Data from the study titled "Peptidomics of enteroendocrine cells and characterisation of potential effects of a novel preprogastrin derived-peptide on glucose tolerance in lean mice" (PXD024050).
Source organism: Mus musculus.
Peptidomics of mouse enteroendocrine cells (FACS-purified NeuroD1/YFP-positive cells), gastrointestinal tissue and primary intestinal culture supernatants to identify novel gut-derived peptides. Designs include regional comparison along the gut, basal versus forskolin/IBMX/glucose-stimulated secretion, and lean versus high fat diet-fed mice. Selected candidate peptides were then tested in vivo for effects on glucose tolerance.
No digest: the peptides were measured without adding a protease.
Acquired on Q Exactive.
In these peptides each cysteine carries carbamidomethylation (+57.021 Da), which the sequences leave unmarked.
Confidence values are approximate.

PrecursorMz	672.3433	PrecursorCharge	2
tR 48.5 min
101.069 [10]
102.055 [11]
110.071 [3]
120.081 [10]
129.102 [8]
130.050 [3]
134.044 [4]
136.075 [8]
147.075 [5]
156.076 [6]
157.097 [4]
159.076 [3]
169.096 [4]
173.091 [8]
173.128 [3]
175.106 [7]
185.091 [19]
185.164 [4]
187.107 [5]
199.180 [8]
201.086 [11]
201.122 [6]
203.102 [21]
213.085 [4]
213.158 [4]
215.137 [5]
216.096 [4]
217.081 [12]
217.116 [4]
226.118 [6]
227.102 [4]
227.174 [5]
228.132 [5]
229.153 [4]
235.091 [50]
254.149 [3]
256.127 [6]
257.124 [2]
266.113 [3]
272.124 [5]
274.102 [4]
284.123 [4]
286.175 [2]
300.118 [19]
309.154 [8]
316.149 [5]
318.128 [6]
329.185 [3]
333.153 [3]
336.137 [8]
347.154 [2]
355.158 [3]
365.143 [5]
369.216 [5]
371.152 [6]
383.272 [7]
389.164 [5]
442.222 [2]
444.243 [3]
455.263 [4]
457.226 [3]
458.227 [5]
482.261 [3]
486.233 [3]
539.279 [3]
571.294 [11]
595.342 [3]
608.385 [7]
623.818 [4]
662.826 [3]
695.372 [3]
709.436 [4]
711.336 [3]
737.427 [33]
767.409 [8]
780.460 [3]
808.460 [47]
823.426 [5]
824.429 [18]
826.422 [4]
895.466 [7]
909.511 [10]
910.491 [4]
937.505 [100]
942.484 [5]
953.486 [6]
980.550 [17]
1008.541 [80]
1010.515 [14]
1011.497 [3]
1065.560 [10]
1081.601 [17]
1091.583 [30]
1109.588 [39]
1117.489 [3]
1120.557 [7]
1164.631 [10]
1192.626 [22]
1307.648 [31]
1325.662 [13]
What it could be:
1. LIRGPAEAEATTD (99%)
Modifications: none | Theoretical neutral mass: 1342.6729 Da | Precursor error: -0.6 ppm | Bond coverage: 9 of 12 | Source protein: Twinfilin-1 (Twf1, Q91YR1) | Residues: 338-350 | Protein's organism: Mus musculus
Fragment assignments:
* 102.06 = immonium E
* 134.04 = y1+
* 169.10 = int. PA
* 173.09 = int. AT
* 175.11 = int. TT-CO
* 185.09 = int. TT-H2O
* 199.18 = a2+
* 201.09 = int. AE
* 203.10 = int. TT
* 217.08 = y2-H2O+
* 226.12 = int. GPA
* 227.17 = b2+
* 235.09 = y2+
* 272.12 = int. AEA
* 318.13 = y3-H2O+
* 336.14 = y3+
* 355.16 = int. GPAE
* 369.22 = b7++
* 383.27 = b3+
* 389.16 = y4-H2O+
* 608.39 = b6+
* 709.44 = a7+
* 737.43 = b7+
* 808.46 = b8+
* 909.51 = a9+
* 937.51 = b9+
* 980.55 = a10+
* 1008.54 = b10+
* 1081.60 = a11+
* 1091.58 = b11-H2O+
* 1109.59 = b11+
* 1192.63 = b12-H2O+